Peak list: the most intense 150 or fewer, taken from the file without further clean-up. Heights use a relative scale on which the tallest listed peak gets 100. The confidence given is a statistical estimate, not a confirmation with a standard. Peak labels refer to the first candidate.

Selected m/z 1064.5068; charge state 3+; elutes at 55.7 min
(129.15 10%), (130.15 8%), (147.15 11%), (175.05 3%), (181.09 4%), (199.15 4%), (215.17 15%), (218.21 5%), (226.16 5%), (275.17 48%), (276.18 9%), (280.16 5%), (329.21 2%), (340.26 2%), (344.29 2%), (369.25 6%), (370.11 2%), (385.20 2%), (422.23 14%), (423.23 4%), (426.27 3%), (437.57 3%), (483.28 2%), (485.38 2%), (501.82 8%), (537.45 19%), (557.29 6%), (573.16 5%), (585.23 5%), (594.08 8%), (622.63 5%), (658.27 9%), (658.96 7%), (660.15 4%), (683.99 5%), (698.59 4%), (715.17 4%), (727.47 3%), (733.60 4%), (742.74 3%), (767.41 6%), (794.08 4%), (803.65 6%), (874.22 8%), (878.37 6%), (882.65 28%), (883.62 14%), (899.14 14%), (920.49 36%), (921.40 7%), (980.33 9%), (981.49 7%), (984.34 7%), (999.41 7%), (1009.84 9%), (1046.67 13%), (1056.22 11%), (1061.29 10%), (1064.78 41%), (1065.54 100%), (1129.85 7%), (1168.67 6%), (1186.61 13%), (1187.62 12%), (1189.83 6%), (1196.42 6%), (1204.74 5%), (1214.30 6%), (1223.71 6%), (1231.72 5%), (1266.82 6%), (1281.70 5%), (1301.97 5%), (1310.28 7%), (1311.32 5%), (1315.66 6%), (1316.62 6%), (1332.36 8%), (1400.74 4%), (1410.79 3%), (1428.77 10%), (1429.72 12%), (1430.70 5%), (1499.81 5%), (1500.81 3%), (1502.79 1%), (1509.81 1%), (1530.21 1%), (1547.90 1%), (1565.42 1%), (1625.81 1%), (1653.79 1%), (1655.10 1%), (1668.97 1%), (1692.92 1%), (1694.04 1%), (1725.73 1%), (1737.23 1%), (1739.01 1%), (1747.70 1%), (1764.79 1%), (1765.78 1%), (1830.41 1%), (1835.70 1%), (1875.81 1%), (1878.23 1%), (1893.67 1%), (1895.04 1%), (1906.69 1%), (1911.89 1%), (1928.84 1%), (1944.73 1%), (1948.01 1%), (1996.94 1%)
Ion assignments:
129.15	y1-H2O
147.15	y1
215.17	a2
218.21	y2
275.17	y3
340.26	b3
422.23	y4
423.23	y4 iso1
485.38	b8-H2O++
573.16	y5
658.27	b11++
698.59	y14++
715.17	b12++
733.60	y15++
882.65	y18++
899.14	b16++
999.41	b18++
1186.61	b22-H2O++
1266.82	b24++
1281.70	y13
1310.28	b25++
1315.66	b11
1316.62	b11 iso1
1400.74	a12
1410.79	b12-H2O
1428.77	b12
1948.01	y20
Call: EIPQAERYQEALPTVANSTGPHAASC(+47.98)FGAK
Reliability: probable
Lower-ranked matches: none found
Chemical formula: C136H211N39O48S
Intensity explained: 32%
Bond coverage: 14 of 29
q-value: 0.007
Measured neutral mass: 3190.499 Da
Order taken from the database: E1-P3, Q4-E10, P13-V15, T19-A24

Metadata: The sample under study is from Mus musculus. Conditions of this sample: strain: TX1072 female embryonic stem cell line or derived clone; material: embryonic stem cell nuclear extract; extract: anti-FLAG immunoprecipitation, on-bead digest. The sample was digested using trypsin. MS instrument: Orbitrap Fusion | fragmentation: HCD. MS2 resolution: low (0.5 m/z tolerance).